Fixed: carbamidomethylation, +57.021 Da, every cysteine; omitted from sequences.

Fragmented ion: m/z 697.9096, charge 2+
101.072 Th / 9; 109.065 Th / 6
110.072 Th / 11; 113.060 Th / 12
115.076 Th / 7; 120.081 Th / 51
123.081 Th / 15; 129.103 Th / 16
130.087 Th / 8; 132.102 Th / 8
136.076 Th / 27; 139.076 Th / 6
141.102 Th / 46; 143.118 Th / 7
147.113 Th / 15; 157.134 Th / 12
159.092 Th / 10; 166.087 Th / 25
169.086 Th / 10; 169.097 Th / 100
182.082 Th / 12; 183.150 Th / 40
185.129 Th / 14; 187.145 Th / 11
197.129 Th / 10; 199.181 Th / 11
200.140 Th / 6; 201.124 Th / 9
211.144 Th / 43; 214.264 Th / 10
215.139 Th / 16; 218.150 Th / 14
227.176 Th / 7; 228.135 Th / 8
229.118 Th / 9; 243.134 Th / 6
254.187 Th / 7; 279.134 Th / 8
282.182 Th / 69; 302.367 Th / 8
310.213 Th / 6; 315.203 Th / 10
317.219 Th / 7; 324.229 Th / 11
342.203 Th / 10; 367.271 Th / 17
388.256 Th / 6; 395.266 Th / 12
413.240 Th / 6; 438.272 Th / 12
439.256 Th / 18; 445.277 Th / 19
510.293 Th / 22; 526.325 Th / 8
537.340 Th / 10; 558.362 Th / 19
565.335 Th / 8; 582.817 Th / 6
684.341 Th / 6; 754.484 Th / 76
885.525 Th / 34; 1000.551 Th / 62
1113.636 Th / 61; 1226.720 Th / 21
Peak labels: y1 +K at 147.113, y2 +A at 218.150, y3 +V at 317.219, y4 +A at 388.256, y5 +G at 445.277, y6 +L at 558.362, y8 +PV at 754.484, y9 +M at 885.525, y10 +D at 1000.551, y11 +I at 1113.636, y12 +I at 1226.720, b2 +AP at 169.097, b3 +I at 282.182, b4 +I at 395.266, b5 +D at 510.293, y1-H2O at 129.103, y1-NH3 at 130.087, y2-H2O at 200.140, y2-NH3 at 201.124, a2 at 141.102, a3 at 254.187, a4 at 367.271, internal PI-CO at 183.150, internal PV at 197.129, internal II-CO at 199.181, internal PI at 211.144, internal II at 227.176, internal GAV at 228.135, internal ID at 229.118, internal PVL at 310.213, internal PII at 324.229, internal IID at 342.203, internal PVLGA at 438.272, internal PIID at 439.256, internal PVLGAV at 537.340
Sequences that fit:
- APIIDMPVLGAVAK | 99%
Formula: C64H111N15O17S; Calculated monoisotopic mass: 1393.8003 Da; Precursor error: +3.1 ppm; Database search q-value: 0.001

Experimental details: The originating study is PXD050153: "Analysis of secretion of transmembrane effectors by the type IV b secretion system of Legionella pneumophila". Species of origin: Legionella pneumophila. The protease here was trypsin. Precursors were fragmented using HCD; instrument: Q Exactive.